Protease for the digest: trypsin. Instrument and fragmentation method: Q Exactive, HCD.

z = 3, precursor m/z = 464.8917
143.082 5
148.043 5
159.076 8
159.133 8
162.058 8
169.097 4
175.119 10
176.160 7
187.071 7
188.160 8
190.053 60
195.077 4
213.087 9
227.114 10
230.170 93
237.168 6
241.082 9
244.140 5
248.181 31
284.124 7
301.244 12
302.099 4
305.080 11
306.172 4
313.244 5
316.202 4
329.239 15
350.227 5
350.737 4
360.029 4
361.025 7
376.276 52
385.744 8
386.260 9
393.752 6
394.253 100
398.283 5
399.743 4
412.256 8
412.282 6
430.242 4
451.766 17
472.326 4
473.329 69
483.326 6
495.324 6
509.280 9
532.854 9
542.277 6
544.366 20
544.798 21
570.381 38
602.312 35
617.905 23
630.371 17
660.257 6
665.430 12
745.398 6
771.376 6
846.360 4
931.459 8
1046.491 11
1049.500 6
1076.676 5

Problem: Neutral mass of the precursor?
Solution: Neutral mass = 3 × (m/z − 1.00728) = 1391.653 Da.

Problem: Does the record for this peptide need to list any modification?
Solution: Yes, specifically acetylation on the N-terminus, oxidation on M1 and a TMT 6/10/11-plex tag on K10.

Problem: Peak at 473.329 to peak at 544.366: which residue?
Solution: Measured gap 71.037 versus residue mass 71.037: a match to alanine (A).

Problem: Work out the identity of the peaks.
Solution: [(394.253, "y_5++"), (230.170, "whole tag"), (473.329, "y_2"), (190.053, "b_1"), (376.276, "y_1"), (602.312, "y_9++"), (544.798, "y_8++"), (544.366, "y_3"), (451.766, "y_6++"), (305.080, "b_2"), (241.082, "b_2-CH4SO"), (509.280, "y_7++"), (162.058, "a_1"), (385.744, "y_5-NH3++"), (159.076, "int(DA-CO)"), (187.071, "int(DA)"), (237.168, "y_2++"), (244.140, "int(SR)"), (302.099, "int(DAD)"), (350.737, "y_4++"), (169.097, "int(AP)")]

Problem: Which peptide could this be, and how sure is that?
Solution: [+42.0106]-M[+15.9949]DADDSRAPK[+229.1629], 99%

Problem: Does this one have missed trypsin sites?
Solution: The missed-cleavage count is 1, with no cut after R7.

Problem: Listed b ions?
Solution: b1 and b2.